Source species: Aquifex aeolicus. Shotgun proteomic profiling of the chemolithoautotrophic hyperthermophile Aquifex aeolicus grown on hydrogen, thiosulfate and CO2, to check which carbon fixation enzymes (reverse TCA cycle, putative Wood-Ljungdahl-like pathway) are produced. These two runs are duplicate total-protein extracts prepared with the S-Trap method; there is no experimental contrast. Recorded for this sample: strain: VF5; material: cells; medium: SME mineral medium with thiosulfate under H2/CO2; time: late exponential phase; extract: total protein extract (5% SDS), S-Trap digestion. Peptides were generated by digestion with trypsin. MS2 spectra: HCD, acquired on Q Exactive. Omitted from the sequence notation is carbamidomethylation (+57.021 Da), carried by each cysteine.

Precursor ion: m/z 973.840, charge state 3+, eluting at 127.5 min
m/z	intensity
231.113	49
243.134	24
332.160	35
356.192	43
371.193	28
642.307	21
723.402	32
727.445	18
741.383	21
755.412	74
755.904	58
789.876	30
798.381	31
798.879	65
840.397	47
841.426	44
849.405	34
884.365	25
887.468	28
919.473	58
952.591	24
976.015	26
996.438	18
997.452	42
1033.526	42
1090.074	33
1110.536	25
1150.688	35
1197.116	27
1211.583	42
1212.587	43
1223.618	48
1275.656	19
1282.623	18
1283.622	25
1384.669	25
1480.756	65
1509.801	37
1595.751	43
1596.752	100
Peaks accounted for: 727.445: y7, 952.591: y9 +PK, 1150.688: y11 +PT, 1509.801: y14 +PDM[+15.9949], 755.412: y14^2+, 841.426: y16^2+ +GD, 919.473: y18^2+ +GV, 976.015: y19^2+ +L, 1033.526: y20^2+ +D, 1090.074: y21^2+ +I, 1197.116: y23^2+ +DV, 243.134: b2 +IE, 371.193: b3 +Q, 642.307: b6 +GVD, 741.383: b7 +V, 723.402: y14-CH4SO^2+, 887.468: y18-CH4SO^2+
What it could be: {"IEQGVDVIDLGVGDPDM[+15.9949]PTPKPIVEAAK": 0.90}
Mods: oxidation on M17
Monoisotopic mass: 2918.4947 Da
Bond coverage: 13 of 27
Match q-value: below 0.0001
Source protein: LL-diaminopimelate aminotransferase (dapL, O66630)
Location: 27-54
Neutral mass: 2918.498 Da
Order taken from the database: I1-E2, G4-V5, G11-V12, G13-D14, P15-M17, P18-T19, P20-K21, P22-K28